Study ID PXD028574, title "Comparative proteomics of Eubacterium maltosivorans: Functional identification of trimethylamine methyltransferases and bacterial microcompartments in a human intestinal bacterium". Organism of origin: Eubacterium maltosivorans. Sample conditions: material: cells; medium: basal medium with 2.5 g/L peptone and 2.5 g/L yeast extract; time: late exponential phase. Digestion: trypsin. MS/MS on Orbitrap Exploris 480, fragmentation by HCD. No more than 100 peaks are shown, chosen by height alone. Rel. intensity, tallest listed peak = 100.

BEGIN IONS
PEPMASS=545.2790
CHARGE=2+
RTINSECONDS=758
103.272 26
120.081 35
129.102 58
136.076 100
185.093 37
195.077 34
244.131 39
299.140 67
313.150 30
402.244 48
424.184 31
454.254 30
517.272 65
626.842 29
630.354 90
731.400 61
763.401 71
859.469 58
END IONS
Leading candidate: ETGATLDINR, near certain, 99%
Formula: C44H76N14O18
Monoisotopic mass: 1088.5462 Da
Cleavages seen: 4 of 9
Source protein: Methionine gamma-lyase family protein (CPZ25_005445, A0A4P9C670)
Residues: 282-291
Matched peaks: y5 = 630.35 | y4 = 517.27 | y6 = 731.40 | y3 = 402.24